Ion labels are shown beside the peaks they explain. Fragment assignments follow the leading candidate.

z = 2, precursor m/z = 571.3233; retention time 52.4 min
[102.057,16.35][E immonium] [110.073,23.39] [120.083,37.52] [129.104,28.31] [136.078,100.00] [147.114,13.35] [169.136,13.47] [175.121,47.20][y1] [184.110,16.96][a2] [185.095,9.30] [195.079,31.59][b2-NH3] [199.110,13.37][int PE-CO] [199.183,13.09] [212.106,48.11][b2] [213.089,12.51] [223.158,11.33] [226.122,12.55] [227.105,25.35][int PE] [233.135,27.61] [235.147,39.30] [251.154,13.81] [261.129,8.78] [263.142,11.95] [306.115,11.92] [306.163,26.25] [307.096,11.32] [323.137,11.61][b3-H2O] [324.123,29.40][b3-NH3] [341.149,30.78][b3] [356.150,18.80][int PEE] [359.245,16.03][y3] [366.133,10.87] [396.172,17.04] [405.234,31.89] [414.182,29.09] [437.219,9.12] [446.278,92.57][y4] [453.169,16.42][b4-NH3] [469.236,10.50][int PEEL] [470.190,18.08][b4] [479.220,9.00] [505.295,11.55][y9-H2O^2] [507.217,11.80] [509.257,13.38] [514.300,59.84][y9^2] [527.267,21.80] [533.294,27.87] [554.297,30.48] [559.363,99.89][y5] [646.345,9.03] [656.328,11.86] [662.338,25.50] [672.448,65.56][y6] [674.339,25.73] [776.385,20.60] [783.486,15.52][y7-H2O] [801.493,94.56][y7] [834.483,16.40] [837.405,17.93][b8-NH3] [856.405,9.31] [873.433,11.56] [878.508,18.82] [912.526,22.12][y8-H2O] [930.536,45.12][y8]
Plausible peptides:
1) NPEELISALR (confidence 99%)
Backbone bonds with an ion: 8 of 9
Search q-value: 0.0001
Measured neutral mass: 1140.632 Da
Stretches of unproven order: A8-L9
Apparently also in the isolation window: EFHLFYPNEQVMR (3+, m/z 570.62): y2 306.163, y3 405.234, b3 414.182, b4 527.267, y4 533.294, y5 662.338, b5 674.339, y6 776.385, y7 873.433

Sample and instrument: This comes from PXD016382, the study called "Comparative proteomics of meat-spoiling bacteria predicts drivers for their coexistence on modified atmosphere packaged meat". The proteins were cleaved with trypsin. Setup: Q Exactive HF-X, HCD.